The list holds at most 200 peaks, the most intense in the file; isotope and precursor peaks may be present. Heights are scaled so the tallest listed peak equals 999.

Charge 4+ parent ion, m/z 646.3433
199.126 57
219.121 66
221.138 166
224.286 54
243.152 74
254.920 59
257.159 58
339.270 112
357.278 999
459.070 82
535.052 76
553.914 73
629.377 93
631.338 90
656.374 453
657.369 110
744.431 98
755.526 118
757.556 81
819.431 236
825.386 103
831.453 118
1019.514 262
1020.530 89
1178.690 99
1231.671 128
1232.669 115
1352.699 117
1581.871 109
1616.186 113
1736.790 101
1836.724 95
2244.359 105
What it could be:
1) LRESGIYAEIVPFFESIENIQK, strong
Chemical formula: C119H184N28O36
Monoisotopic mass: 2581.3428 Da
Precursor error: +0.5 ppm
Matched intensity: 35%
Bond coverage: 8 of 21
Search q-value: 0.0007
Neutral mass: 2581.344 Da
Fragment annotation: 257.159 = y2-H2O; 631.338 = y5; 656.374 = b6; 744.431 = y6; 819.431 = b7; 831.453 = y7; 1019.514 = b9; 1020.530 = y17++; 1231.671 = b11; 1232.669 = b11 13C

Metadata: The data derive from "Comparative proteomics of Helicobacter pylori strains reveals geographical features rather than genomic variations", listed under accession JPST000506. The peptides come from proteins digested with trypsin.